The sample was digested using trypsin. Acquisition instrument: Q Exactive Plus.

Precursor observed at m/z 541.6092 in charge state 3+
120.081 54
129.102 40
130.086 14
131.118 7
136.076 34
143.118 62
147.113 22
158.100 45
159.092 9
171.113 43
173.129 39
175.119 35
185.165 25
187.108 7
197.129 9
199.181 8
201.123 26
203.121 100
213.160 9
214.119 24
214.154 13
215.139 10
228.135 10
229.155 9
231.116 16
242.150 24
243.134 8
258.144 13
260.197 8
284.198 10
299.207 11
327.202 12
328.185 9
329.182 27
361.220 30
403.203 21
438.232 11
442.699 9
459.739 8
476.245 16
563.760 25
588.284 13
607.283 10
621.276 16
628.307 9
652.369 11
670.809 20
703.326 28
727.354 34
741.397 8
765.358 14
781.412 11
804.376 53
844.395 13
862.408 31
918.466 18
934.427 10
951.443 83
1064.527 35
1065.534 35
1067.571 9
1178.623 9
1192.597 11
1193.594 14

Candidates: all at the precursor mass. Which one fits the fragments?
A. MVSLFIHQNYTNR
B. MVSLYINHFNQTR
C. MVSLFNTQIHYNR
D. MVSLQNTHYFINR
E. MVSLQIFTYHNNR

Answer: E

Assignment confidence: 0.99
Peaks accounted for:
120.081  immonium F
136.076  immonium Y
175.119  y1+
203.121  a2+
231.116  b2+
329.182  SLQ internal
403.203  y3+
588.284  y9-NH3++
703.326  y5+
804.376  y6+
951.443  y7+
1064.527  y8+
1065.534  b9-H2O+